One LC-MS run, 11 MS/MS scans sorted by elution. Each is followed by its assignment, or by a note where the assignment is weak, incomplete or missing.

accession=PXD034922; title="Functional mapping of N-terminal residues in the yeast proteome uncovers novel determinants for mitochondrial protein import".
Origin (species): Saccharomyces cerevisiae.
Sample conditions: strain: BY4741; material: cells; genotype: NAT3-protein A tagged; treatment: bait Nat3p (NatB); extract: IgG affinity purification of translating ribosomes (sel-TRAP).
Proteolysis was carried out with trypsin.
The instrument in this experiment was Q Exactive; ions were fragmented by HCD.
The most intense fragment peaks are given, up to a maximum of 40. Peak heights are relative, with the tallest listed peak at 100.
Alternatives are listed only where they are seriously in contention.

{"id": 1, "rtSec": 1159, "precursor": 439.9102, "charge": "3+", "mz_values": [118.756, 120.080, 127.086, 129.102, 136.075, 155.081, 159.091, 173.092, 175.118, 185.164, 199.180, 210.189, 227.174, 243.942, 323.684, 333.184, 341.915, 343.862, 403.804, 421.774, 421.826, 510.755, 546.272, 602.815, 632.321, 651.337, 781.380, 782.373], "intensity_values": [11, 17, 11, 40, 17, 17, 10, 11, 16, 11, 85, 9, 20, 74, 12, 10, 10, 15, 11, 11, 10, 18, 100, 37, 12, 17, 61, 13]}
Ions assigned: y1 at 175.12, y5^2 at 323.68, y9^2 at 510.76, y10^2 at 546.27, y11^2 at 602.82, b2 at 227.17, a2 at 199.18, AT-H2O internal at 155.08, AT internal at 173.09
Candidates, best first:
1. ILATASDDRVTR (confidence 0.90)
Precursor error: +3.0 ppm | Neutral mass: 1316.709 Da

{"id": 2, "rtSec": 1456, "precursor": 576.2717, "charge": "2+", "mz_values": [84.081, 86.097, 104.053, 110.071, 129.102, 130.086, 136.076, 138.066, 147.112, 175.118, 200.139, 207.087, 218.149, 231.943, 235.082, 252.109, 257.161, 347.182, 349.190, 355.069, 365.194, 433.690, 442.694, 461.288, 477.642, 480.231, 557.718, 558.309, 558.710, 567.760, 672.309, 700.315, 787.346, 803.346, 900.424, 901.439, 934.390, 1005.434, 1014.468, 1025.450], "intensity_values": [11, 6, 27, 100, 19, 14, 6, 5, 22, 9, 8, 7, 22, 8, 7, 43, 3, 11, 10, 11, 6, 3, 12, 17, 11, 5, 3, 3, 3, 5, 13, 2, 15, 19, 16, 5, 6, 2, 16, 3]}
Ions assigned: y1 at 147.11, y2 at 218.15, y3 at 349.19, y4 at 480.23, y6 at 700.32, y7 at 787.35, y8 at 900.42, y9 at 1014.47, b2 at 252.11, b3 at 365.19, b6 at 672.31, b7 at 803.35, b8 at 934.39, b9 at 1005.43, y1-H2O at 129.10, y1-NH3 at 130.09, y2-H2O at 200.14, b2-NH3 at 235.08, b3-H2O at 347.18, precursor-NH3^2 at 567.76, imm(K-NH3) at 84.08, imm(L/I) at 86.10, imm(M) at 104.05, imm(H) at 110.07, imm(Y) at 136.08
Candidates, best first:
1. HNISGYMMAK (confidence 0.99)
Precursor error: +2.2 ppm | Neutral mass: 1150.529 Da

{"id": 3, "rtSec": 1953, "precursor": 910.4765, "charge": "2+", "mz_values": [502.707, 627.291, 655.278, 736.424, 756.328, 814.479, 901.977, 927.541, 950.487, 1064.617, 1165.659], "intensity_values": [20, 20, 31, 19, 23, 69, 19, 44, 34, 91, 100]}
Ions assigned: y8 at 814.48, y10 at 1064.62, y11 at 1165.66, b5 at 655.28, b6 at 756.33, precursor-NH3^2 at 901.98
Candidates, best first:
1. TTEWHTHITAVTVAPR (confidence 0.60)
Neutral mass: 1818.938 Da

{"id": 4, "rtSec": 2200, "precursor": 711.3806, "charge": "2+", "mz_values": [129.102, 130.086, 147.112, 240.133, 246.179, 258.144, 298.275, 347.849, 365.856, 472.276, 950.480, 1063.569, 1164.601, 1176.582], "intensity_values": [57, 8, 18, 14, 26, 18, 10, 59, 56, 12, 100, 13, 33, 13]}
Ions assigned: y1 at 147.11, y2 at 246.18, y8 at 950.48, y9 at 1063.57, y10 at 1164.60, b2 at 258.14, b4 at 472.28, b10 at 1176.58, y1-H2O at 129.10, y1-NH3 at 130.09, b2-H2O at 240.13
Candidates, best first:
1. KETLPLTYDDVK (confidence 0.90)
Precursor error: +1.2 ppm | Neutral mass: 1420.747 Da

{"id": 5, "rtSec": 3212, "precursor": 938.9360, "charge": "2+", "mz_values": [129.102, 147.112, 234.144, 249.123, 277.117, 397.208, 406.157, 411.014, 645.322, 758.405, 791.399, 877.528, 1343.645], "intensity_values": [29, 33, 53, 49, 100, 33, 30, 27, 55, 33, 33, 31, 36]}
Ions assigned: y1 at 147.11, y2 at 234.14, y3 at 397.21, y5 at 645.32, y6 at 758.41, y11 at 1343.65, b2 at 277.12, b3 at 406.16, y1-H2O at 129.10, a2 at 249.12
Candidates, best first:
1. FEEQENNEVLTFYSK (confidence 0.99)
Precursor error: +2.5 ppm | Neutral mass: 1875.857 Da

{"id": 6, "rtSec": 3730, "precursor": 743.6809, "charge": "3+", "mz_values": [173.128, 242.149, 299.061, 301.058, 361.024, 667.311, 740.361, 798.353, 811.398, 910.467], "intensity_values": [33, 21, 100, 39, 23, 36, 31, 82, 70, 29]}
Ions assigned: y6 at 740.36, y7 at 811.40, y8 at 910.47, b6 at 667.31, b7 at 798.35, AAV internal at 242.15
Candidates, best first:
1. HLSSNQMYTDAAVAYEMLGK (confidence 0.90)
Precursor error: -1.5 ppm | Neutral mass: 2228.021 Da

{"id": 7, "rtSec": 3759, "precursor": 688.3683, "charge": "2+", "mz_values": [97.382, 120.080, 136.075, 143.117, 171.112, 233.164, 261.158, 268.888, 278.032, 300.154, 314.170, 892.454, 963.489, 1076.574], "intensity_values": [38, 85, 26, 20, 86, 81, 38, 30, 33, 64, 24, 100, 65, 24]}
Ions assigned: y8 at 892.45, y9 at 963.49, y10 at 1076.57, b2 at 171.11, b3 at 300.15, a2 at 143.12, AEL internal at 314.17, imm(F) at 120.08
Candidates, best first:
1. VAELAGFPMEALK (confidence 0.90)
Precursor error: +0.2 ppm | Neutral mass: 1374.722 Da

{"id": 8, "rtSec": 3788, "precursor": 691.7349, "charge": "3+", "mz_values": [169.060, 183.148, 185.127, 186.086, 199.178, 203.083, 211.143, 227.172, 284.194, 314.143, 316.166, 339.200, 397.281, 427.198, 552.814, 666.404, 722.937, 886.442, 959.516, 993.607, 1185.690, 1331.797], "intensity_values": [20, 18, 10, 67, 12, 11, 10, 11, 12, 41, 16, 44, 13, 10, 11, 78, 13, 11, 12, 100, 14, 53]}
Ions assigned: y9 at 993.61, y12 at 1331.80, y12^2 at 666.40, y13^2 at 722.94, b2 at 186.09, b3 at 314.14, y10-NH3^2 at 552.81, b2-NH3 at 169.06, LP-CO internal at 183.15, AL internal at 185.13, LL-CO internal at 199.18, MA internal at 203.08, LP internal at 211.14, LL internal at 227.17, MAL internal at 316.17, PLQ internal at 339.20
Candidates, best first:
1. GQQMALLPLQPHLSSVLIK (confidence 0.90)
Precursor error: +0.6 ppm | Neutral mass: 2072.183 Da

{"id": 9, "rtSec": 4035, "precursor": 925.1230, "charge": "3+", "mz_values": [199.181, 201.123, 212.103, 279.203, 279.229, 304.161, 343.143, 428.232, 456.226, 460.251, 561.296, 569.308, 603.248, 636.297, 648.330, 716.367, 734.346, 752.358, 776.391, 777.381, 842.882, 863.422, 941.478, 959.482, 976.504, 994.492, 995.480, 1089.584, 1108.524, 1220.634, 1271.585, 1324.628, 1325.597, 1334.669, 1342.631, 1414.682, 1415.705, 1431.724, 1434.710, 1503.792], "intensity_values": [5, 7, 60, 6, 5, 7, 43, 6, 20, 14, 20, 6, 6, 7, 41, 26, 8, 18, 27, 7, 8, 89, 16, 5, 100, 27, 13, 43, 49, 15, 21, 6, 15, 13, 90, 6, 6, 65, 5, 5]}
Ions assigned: y2 at 304.16, y4 at 460.25, y5 at 561.30, y6 at 648.33, y7 at 776.39, y8 at 863.42, y9 at 976.50, y10 at 1089.58, y11 at 1220.63, y12 at 1334.67, y13 at 1431.72, y13^2 at 716.37, b7 at 752.36, b9 at 994.49, b10 at 1108.52, b11 at 1271.59, b11^2 at 636.30, b12 at 1342.63, b15^2 at 842.88, y9-NH3 at 959.48, y13-NH3 at 1414.68, b7-H2O at 734.35, b12-H2O at 1324.63, b12-NH3 at 1325.60, a2 at 201.12, PN internal at 212.10, PNM internal at 343.14, PNMI internal at 456.23, PNMIL internal at 569.31
Candidates, best first:
1. DIEGHSLLENYAPNMILSQSTGVER (confidence 0.99)
Precursor error: +3.0 ppm | Neutral mass: 2772.347 Da

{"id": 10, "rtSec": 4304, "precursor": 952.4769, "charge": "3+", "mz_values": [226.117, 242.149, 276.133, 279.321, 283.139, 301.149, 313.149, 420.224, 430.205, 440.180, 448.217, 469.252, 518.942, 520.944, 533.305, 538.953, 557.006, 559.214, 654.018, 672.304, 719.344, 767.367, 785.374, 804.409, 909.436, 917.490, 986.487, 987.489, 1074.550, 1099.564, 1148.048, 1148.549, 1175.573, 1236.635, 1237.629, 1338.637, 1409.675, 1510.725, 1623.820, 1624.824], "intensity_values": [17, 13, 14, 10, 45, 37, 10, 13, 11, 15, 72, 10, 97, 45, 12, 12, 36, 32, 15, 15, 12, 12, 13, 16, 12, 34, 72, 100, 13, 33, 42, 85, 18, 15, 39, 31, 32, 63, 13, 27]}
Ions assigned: y4 at 469.25, y6 at 719.34, y10 at 1175.57, y11 at 1338.64, y12 at 1409.68, y13 at 1510.73, y14 at 1623.82, y20^2 at 1148.05, b3 at 301.15, b4 at 448.22, b3-H2O at 283.14, b4-H2O at 430.21, a4 at 420.22, PQS internal at 313.15, PQSMD internal at 559.21, PQSMDL internal at 672.30, y20^2 isotope at 1148.55
Candidates, best first:
1. ATQFIPQSMDLLTAYTNLQSYHNAK (confidence 0.90)
Precursor error: +4.5 ppm | Neutral mass: 2854.409 Da

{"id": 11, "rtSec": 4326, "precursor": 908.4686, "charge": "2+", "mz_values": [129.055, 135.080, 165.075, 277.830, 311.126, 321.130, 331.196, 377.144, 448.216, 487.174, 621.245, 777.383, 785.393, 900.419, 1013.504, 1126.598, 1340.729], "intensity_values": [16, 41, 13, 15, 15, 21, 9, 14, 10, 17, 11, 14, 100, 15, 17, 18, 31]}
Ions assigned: y3 at 331.20, y7 at 785.39, y8 at 900.42, y9 at 1013.50, y10 at 1126.60, y12 at 1340.73, b3 at 377.14
Candidates, best first:
1. FDNVTLLIDPGWNPSK (confidence 0.90)
Precursor error: +1.3 ppm | Neutral mass: 1814.923 Da